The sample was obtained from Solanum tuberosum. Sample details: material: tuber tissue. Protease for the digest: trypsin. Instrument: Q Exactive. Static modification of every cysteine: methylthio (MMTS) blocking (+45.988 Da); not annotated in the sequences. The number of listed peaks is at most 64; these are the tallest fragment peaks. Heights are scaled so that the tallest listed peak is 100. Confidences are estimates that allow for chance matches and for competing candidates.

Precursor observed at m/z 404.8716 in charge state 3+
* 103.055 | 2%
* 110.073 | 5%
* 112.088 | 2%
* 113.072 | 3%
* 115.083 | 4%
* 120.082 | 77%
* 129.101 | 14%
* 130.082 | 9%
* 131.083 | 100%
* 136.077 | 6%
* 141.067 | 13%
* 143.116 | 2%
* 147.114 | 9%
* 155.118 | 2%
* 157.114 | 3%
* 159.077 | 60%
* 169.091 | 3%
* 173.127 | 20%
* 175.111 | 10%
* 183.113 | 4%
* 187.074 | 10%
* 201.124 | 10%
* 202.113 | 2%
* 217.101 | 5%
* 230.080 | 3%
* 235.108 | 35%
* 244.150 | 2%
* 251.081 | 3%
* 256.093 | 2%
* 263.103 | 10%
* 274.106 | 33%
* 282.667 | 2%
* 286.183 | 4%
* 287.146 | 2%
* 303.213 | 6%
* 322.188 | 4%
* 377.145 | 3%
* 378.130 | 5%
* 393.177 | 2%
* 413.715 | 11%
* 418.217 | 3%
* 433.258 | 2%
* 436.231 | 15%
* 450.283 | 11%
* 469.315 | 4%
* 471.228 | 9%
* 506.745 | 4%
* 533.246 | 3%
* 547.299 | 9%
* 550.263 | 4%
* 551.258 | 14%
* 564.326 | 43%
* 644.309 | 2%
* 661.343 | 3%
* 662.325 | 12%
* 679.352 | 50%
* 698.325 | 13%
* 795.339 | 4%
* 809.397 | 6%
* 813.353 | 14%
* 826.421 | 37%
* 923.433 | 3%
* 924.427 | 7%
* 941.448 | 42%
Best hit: ISADFDNFRK (99%)
Modified residues: none
Error: -0.4 ppm
Explained intensity: 81%
Residues the ladder does not order: none
Interpreted peaks: {"y1": 147.114, "y2": 303.213, "y3": 450.283, "y4": 564.326, "y4 2+": 282.667, "y5": 679.352, "y6": 826.421, "y6 2+": 413.715, "y7": 941.448, "y7 2+": 471.228, "y8 2+": 506.745, "y9 2+": 550.263, "b2": 201.124, "y1-H2O": 129.101, "y3-NH3": 433.258, "y4-NH3": 547.299, "y5-H2O": 661.343, "y5-NH3": 662.325, "y6-NH3": 809.397, "y7-H2O": 923.433, "y7-NH3": 924.427, "b2-H2O": 183.113, "a2": 173.127, "SA-CO internal": 131.083, "SA-H2O internal": 141.067, "SA internal": 159.077, "DF-CO internal": 235.108, "SAD-H2O internal": 256.093, "DF internal": 263.103, "SAD internal": 274.106, "FDN internal": 377.145, "DFD internal": 378.130, "NFR internal": 418.217, "DNFR internal": 533.246, "R-NH3 immonium": 112.088, "F immonium": 120.082}